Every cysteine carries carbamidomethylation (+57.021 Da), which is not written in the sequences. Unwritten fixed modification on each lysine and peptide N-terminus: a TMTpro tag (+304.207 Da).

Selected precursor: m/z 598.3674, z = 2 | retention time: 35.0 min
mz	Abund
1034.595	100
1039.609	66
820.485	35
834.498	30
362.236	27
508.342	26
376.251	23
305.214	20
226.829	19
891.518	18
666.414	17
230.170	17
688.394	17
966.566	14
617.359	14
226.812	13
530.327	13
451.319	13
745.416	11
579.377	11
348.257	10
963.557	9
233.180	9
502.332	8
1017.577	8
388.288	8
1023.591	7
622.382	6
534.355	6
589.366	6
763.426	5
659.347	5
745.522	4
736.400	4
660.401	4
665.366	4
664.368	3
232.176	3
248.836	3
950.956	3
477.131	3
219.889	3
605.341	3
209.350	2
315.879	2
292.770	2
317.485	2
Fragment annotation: 451.319 y1 +K, 508.342 y2 +G, 579.377 y3 +A, 666.414 y4 +S, 834.498 y6 +PA, 362.236 b1 +G, 530.327 b3 +PA, 617.359 b4 +S, 688.394 b5 +A, 745.416 b6 +G, 502.332 a3, 660.401 a5, 589.366 p-H2O++, 305.214 whole tag
Call: GPASAGK, almost certain
Formula: C40[13C]14H92N10[15N]4O15
Monoisotopic mass: 1194.7218 Da
Mass error: -1.3 ppm
Share of listed intensity explained: 34%
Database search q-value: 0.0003
Species: Bdellovibrio bacteriovorus
Order taken from the database: P2-A3

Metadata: Source organism: Bdellovibrio bacteriovorus HD100. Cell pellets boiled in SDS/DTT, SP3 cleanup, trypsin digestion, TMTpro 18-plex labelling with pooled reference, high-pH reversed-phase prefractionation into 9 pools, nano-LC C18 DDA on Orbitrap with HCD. Proteolysis was carried out with trypsin. These spectra were measured on Orbitrap Fusion Lumos.